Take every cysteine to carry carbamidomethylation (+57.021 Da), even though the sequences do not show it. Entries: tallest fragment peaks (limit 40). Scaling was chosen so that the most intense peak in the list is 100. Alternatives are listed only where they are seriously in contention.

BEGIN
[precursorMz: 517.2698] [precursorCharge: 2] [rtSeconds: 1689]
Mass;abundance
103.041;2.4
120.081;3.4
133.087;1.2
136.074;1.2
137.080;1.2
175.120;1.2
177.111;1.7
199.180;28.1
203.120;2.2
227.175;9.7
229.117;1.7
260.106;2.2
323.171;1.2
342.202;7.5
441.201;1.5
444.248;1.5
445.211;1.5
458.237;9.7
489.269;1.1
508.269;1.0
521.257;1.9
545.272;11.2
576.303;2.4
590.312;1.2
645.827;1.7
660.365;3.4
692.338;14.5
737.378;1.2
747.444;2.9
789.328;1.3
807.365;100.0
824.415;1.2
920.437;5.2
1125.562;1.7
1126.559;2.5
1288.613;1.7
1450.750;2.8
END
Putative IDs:
* LIDFSPGER, probability 0.99
Monoisotopic mass: 1032.5240 Da | Precursor mass error: +1.0 ppm | Explained intensity: 80% | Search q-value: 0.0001 | Observed mass: 1032.525 Da
Fragment matches:
- immonium F, 120.081
- y1, 175.120
- a2, 199.180
- b2, 227.175
- int(ID), 229.117
- b3, 342.202
- y4, 458.237
- b4, 489.269
- parent-H2O^2, 508.269
- y5, 545.272
- b5, 576.303
- y6, 692.338
- y7, 807.365

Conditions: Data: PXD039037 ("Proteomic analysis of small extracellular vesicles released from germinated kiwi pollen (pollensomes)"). The sample was taken from Actinidia chinensis. Extracellular vesicles (pollensomes) were isolated from the medium of kiwi pollen germinated in vitro and profiled by proteomics. The aim was to characterise the vesicle proteome and its markers such as ALIX homolog. The sample: material: extracellular vesicles from pollen; treatment: germinated pollen; medium: germination medium (10% sucrose, boric acid, calcium nitrate). Protease used: trypsin. The mass spectrometer used for acquisition was TripleTOF 6600.